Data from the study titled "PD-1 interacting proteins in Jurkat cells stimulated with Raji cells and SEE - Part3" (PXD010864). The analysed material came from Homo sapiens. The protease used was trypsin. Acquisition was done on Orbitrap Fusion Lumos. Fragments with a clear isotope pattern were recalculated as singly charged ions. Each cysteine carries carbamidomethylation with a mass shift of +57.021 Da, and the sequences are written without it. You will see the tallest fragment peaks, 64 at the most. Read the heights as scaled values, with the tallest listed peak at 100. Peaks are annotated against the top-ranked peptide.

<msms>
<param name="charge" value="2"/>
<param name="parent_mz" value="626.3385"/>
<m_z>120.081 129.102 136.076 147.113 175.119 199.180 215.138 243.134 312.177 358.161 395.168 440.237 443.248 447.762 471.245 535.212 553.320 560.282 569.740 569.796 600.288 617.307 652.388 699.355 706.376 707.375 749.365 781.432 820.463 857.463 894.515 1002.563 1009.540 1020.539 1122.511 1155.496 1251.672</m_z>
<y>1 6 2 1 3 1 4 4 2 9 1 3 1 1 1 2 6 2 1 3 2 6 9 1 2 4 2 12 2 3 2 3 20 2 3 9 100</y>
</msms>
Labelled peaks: precursor at 1251.672, y8 at 1009.540, y6 at 781.432, y5 at 652.388, b3 at 358.161, y4 at 553.320, b2 at 243.134, a2 at 215.138, y1 at 175.119, y9^2 at 569.796, y3 at 440.237, b5 at 600.288, y7 at 894.515, y2 at 312.177, a4 at 443.248, b4 at 471.245, b6 at 699.355, y7^2 at 447.762
Peptide call: LEDLEVIQHR 99%
Theoretical neutral mass: 1250.6619 Da; Explained intensity: 78%; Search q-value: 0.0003; From protein: Spectrin beta chain, non-erythrocytic 1 (SPTBN1, Q01082); Protein positions: 881-890; Organism: Homo sapiens; Neutral mass: 1250.662 Da